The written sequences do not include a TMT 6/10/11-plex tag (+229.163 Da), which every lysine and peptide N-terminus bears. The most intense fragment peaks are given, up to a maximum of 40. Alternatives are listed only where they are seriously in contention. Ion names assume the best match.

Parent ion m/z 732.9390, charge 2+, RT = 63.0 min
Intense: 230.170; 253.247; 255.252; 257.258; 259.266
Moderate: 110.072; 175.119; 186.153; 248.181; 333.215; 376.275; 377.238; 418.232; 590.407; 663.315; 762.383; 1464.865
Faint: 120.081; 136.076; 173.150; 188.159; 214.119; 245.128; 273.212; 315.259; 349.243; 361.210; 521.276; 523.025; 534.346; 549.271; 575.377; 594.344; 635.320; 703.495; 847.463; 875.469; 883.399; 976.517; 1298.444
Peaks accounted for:
230.170: whole tag
376.275: y1
663.315: b4
1464.865: precursor
590.407: y3
762.383: b5
418.232: b2
333.215: a1
875.469: b6
635.320: a4
549.271: b3
361.210: b1
703.495: y4
976.517: b7
521.276: a3
Possible sequences:
1) MGMNVITLK (near certain, 99%)
Chemical formula: C59[13C]8H119N13[15N]2O16S2 | Monoisotopic mass: 1463.8610 Da | Precursor mass error: +1.7 ppm | Intensity explained: 30% | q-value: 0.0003 | Protein match: Synaptotagmin-2 (KIW84_073919, A0A9D4VSB3) | Protein's organism: Pisum sativum | Neutral mass: 1463.863 Da | Residues the ladder does not order: none

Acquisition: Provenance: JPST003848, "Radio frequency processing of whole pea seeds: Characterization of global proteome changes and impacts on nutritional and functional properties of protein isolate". Sample source (organism): Lathyrus oleraceus subsp. oleraceus. The sample: material: seed protein isolate. Protease: trypsin. Instrument: Q Exactive.